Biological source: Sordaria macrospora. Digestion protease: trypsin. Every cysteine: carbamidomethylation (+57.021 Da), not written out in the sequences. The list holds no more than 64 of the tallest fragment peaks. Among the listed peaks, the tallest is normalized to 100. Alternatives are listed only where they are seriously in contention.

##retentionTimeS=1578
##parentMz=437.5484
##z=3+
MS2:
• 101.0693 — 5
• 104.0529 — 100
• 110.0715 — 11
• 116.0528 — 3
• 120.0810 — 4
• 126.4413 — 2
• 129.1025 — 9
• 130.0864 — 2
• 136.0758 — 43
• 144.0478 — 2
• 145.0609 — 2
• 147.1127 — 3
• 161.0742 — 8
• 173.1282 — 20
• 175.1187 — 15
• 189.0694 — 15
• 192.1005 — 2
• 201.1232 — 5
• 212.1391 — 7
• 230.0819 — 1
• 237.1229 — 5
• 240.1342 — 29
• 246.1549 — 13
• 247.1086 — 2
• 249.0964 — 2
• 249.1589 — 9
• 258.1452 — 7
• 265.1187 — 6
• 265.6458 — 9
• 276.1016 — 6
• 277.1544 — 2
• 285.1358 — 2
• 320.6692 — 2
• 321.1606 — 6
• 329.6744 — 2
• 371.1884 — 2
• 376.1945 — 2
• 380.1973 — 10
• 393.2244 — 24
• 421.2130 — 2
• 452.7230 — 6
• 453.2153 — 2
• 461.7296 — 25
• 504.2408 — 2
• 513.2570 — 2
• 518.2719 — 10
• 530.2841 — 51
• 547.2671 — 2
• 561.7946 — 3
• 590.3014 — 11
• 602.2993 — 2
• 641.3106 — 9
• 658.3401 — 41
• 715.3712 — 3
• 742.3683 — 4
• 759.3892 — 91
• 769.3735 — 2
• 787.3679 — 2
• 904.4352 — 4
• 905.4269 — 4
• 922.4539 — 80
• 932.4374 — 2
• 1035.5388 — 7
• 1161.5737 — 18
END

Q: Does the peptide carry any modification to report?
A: No, there is none to report.

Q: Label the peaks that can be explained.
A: 101.0693 [Imm-Q], 104.0529 [Imm-M], 110.0715 [Imm-H], 120.0810 [Imm-F], 136.0758 [Imm-Y], 145.0609 [internal GS], 161.0742 [a2+], 173.1282 [internal SL-CO], 175.1187 [y1+], 189.0694 [b2+], 201.1232 [internal SL], 237.1229 [internal YT-CO], 240.1342 [internal GSL-H2O], 246.1549 [y2+], 247.1086 [internal YT-H2O], 249.1589 [internal LY-CO], 258.1452 [internal GSL], 265.1187 [internal YT], 265.6458 [y4++], 276.1016 [b3+], 277.1544 [internal LY], 285.1358 [internal HF], 321.1606 [y5-NH3++], 329.6744 [y5++], 371.1884 [y6-H2O++], 376.1945 [y3-NH3+], 380.1973 [y6++], 393.2244 [y3+], 452.7230 [y7-H2O++], 453.2153 [y7-NH3++], 461.7296 [y7++], 513.2570 [y4-NH3+], 518.2719 [y8++], 530.2841 [y4+], 561.7946 [y9++], 590.3014 [y10++], 641.3106 [y5-NH3+], 658.3401 [y5+], 742.3683 [y6-NH3+], 759.3892 [y6+], 904.4352 [y7-H2O+], 905.4269 [y7-NH3+], 922.4539 [y7+], 1035.5388 [y8+], 1161.5737 [y10-H2O+]

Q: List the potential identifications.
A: MGSLYTQHFAR (prob. 0.99)

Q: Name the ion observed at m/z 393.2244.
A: The signal at m/z 393.2244 corresponds to y3+, namely the last 3 residues (FAR), charge 1+.